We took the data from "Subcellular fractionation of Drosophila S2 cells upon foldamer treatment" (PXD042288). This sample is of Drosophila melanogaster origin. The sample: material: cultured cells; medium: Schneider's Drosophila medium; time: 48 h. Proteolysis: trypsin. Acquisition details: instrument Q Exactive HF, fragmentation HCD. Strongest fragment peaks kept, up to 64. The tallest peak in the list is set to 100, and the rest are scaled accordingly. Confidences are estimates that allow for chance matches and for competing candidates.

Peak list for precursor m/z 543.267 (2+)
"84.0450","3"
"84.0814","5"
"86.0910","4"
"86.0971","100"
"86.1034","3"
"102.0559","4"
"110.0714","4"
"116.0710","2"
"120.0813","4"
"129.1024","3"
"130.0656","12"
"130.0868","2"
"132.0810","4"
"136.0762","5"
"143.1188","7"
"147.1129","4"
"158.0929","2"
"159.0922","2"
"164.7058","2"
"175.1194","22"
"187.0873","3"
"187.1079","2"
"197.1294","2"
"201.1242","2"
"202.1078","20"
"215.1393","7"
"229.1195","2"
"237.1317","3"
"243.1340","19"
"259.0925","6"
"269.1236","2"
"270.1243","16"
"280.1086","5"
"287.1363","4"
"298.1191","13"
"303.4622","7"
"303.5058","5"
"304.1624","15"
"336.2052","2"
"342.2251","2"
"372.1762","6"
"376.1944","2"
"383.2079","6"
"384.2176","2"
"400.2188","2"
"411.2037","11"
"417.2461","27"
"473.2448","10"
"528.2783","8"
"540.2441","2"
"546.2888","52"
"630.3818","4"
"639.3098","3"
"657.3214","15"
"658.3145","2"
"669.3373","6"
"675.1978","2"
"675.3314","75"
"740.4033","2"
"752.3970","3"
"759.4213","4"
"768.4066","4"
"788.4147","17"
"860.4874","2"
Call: [Gln->pyro-Glu]-QWLEEIER (confidence 99%)
Modifications: cyclisation to pyroglutamate on the N-terminus
Explained intensity: 73%
Measured neutral mass: 1084.519 Da
Annotation: 84.0450: a1, 86.0971: immonium L/I, 102.0559: immonium E, 158.0929: y1-NH3, 159.0922: immonium W, 175.1194: y1, 215.1393: int LE-CO, 243.1340: int LE, 259.0925: int EE, 270.1243: a2, 280.1086: b2-H2O, 287.1363: y2-NH3, 298.1191: b2, 304.1624: y2, 372.1762: int LEE, 383.2079: a3, 400.2188: y3-NH3, 411.2037: b3, 417.2461: y3, 528.2783: y4-H2O, 540.2441: b4, 546.2888: y4, 657.3214: y5-H2O, 675.3314: y5, 788.4147: y6